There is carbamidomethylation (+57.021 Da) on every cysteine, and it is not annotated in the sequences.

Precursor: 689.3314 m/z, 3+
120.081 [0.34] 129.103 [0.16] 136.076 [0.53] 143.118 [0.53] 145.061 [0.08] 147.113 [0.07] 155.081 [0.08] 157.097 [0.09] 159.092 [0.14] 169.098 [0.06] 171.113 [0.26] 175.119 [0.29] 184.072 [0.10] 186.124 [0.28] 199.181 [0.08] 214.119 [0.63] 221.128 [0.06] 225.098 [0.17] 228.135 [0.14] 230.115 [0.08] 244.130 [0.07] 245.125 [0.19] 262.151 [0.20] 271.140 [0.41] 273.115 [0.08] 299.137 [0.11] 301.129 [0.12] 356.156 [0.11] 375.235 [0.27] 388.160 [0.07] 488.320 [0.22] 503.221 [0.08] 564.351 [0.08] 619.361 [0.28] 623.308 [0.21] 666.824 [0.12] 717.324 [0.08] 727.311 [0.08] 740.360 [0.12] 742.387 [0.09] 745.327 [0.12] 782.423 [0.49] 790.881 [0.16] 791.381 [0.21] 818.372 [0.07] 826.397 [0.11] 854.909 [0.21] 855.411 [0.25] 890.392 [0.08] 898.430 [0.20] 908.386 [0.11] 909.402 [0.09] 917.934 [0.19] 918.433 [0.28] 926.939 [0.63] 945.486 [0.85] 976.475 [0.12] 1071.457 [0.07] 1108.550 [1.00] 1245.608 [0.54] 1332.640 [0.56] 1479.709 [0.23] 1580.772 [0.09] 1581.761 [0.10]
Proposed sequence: (+43.01)-AVGSGATFSHYYYMILSR
Estimated confidence: fair, 80%
Peak labels: Imm-F (120.081), int. VG-CO (129.103), Imm-Y (136.076), int. GS (145.061), int. VG (157.097), y1 (175.119), a2 (186.124), b2 (214.119), int. SH (225.098), int. GAT (230.115), int. VGS (244.130), y2-NH3 (245.125), y2 (262.151), b3 (271.140), int. HY (301.129), y3 (375.235), int. SHY (388.160), y4 (488.320), y5 (619.361), y9++ (623.308), y10++ (666.824), y11++ (740.360), y6 (782.423), y12++ (790.881), y12++ M+1 (791.381), y13++ (826.397), y14++ (854.909), y14++ M+1 (855.411), y15++ (898.430), y16-H2O++ (917.934), y16-NH3++ (918.433), y16++ (926.939), y7 (945.486), y17++ (976.475), y8 (1108.550), y9 (1245.608), y10 (1332.640), y11 (1479.709)

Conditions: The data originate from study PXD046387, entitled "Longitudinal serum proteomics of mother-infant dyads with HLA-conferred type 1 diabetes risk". The sample derives from Homo sapiens. Proteolytic enzyme: trypsin. Instrument: Q Exactive HF (fragmentation by HCD).